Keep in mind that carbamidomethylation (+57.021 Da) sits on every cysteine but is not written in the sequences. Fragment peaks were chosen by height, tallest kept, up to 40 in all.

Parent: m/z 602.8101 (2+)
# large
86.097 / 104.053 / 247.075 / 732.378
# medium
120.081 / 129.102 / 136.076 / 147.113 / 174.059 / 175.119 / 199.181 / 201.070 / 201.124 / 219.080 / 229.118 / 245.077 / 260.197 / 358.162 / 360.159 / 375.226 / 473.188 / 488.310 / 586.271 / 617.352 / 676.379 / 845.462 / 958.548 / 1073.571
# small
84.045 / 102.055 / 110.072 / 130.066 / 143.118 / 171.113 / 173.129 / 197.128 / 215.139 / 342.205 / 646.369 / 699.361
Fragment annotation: 147.113 [y1], 260.197 [y2], 375.226 [y3], 488.310 [y4], 617.352 [y5], 732.378 [y6], 845.462 [y7], 958.548 [y8], 1073.571 [y9], 247.075 [b2], 360.159 [b3], 129.102 [y1-H2O], 219.080 [a2], 201.124 [int DL-CO], 229.118 [int DL], 245.077 [int DE], 342.205 [int DLI], 358.162 [int IDE], 473.188 [int DELD], 84.045 [imm(E-H2O)], 86.097 [imm(L/I)], 102.055 [imm(E)], 104.053 [imm(M)]
Likeliest peptide: MDLIDELDLK
Confidence: near certain, 99%
Modifications: none
Backbone bonds with an ion: 9 of 9
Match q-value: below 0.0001
Source protein: Amidohydrolase-related domain-containing protein (FRAAL3096, Q0RL65)
Location: 1-10
Organism: Frankia alni

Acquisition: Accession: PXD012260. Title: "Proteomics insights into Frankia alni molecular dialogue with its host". Taxon: Frankia alni ACN14a. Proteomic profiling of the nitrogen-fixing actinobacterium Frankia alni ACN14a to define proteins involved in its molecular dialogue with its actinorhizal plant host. The proteins had been digested by trypsin. The peptides were measured on Q Exactive.